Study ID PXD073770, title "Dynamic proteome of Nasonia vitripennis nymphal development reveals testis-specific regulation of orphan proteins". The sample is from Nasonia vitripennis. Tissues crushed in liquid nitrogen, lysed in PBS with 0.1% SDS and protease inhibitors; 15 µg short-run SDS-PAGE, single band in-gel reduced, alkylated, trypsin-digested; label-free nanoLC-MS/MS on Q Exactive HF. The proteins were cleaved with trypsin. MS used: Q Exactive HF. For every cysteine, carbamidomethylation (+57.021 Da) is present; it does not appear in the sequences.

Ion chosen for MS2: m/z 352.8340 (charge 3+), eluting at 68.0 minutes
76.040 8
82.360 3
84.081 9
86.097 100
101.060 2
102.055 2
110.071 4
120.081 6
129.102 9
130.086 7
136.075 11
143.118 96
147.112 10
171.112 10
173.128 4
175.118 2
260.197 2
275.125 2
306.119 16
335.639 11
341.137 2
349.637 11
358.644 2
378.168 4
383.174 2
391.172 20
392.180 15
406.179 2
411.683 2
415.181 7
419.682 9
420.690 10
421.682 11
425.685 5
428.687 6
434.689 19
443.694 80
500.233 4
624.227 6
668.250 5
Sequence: GIIGDHCER, probability 85%
PTMs: only the fixed ones
Formula: C42H69N15O15S
Theoretical neutral mass: 1055.4818 Da
Measured neutral mass: 1055.480 Da
Peaks accounted for:
ion	m/z
imm(L/I)	86.10
a2+	143.12
y7++	443.69
y7-H2O++	434.69
y5-H2O++	349.64
b2+	171.11
imm(H)	110.07
y8++	500.23
y5++	358.64
y1+	175.12
imm(E)	102.06